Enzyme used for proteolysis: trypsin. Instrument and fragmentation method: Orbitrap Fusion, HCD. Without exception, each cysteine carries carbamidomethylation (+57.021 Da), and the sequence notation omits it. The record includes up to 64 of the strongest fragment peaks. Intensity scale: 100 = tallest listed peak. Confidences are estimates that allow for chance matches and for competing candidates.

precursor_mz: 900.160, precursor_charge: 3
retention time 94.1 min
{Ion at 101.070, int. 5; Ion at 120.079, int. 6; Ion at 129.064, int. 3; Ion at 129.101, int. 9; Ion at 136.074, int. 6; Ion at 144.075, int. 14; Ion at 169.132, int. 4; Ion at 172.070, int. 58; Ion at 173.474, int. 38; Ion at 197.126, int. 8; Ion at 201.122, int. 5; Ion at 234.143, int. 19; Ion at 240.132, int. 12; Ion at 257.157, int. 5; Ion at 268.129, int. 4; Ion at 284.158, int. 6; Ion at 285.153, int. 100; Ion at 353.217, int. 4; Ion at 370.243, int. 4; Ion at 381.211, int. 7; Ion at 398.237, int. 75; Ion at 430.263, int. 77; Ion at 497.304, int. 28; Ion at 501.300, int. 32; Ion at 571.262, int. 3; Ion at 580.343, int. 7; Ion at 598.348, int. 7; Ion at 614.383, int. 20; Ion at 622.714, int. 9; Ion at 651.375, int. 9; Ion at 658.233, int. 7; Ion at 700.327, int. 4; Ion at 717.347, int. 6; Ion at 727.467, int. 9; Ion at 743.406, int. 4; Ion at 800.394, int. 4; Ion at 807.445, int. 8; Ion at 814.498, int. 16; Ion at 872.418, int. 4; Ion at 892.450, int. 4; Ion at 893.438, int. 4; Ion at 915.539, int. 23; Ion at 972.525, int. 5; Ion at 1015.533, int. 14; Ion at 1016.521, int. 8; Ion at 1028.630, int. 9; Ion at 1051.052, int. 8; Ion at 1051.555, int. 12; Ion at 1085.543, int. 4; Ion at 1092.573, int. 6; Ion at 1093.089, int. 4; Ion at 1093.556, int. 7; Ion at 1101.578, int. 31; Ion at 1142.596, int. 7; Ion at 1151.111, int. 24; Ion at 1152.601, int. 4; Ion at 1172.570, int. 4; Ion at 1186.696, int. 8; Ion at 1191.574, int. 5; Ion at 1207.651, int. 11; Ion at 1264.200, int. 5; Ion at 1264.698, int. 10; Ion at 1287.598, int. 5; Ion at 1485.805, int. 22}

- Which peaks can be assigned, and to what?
  * 234.143 = y2 +SK
* 430.263 = y4 +PV
* 501.300 = y5 +A
* 614.383 = y6 +L
* 727.467 = y7 +L
* 814.498 = y8 +S
* 915.539 = y9 +T
* 1028.630 = y10 +L
* 1186.696 = y12 +SA
* 1485.805 = y15 +PSD
* 743.406 = y15^2
* 807.445 = y16^2 +K
* 1015.533 = y20^2
* 1051.052 = y21^2 +A
* 1101.578 = y22^2 +T
* 1151.111 = y23^2 +V
* 1207.651 = y24^2 +L
* 1264.200 = y25^2 +L
* 172.070 = b1 +[Carbamyl]-Q
* 285.153 = b2 +L
* 398.237 = b3 +L
* 497.304 = b4 +V
* 598.348 = b5 +T
* 1085.543 = b10
* 800.394 = b15^2
* 892.450 = b17^2 +AL
* 129.101 = y1-H2O
* 1092.573 = y22-H2O^2
* 1142.596 = y23-NH3^2
* 268.129 = b2-NH3
* 381.211 = b3-NH3
* 580.343 = b5-H2O
* 144.075 = a1
* 257.157 = a2
* 370.243 = a3
* 169.132 = internal PV-CO
* 197.126 = internal PV
* 201.122 = internal VT
* 284.158 = internal PVS
* 101.070 = Imm-Q
* 1051.555 = y21^2 isotope
* 1264.698 = y25^2 isotope

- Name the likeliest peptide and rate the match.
  [Carbamyl]-QLLVTASNSQKPSDSALTSLLAPVSK
Confidence in the match: 90%
Close rivals: none found

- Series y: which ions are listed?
  y2, y4, y5, y6, y7, y8, y9, y10, y12, y15, y16, y20, y21, y22, y23, y24 and y25.